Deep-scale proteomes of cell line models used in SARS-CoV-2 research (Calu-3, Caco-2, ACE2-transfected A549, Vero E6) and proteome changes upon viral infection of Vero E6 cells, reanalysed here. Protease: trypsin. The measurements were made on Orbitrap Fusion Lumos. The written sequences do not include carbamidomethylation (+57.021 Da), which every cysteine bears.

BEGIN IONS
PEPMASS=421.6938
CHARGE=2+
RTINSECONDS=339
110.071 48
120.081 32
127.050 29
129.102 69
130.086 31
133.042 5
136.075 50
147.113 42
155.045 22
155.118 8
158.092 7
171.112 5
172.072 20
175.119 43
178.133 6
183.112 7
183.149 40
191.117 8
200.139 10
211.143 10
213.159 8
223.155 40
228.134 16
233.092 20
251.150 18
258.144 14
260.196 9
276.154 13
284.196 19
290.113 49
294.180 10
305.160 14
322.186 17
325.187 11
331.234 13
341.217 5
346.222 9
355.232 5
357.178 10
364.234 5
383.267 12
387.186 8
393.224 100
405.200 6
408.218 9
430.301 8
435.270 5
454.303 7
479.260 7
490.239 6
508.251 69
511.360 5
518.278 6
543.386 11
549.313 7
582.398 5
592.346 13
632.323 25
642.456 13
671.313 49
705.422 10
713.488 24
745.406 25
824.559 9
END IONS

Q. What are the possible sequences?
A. {"GNYDAFR": "98%"}

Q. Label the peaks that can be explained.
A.
ion	m/z
immonium F	120.081
immonium Y	136.075
b2-NH3+	155.045
y1-NH3+	158.092
b2+	172.072
y1+	175.119
y2-NH3+	305.160
y2+	322.186
y3+	393.224
y4-H2O+	490.239
y4+	508.251
y5+	671.313

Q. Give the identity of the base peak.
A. Ion y3+ is the peak at m/z 393.224: the last 3 residues (AFR), charge 1+.

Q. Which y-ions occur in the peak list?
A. y1, y2, y3, y4 and y5.

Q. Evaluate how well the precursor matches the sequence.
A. Calculated m/z 421.6932 implies an error of +1.4 ppm.

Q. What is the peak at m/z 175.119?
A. m/z 175.119 is due to y1+, that is, the last residue (R), charge 1+.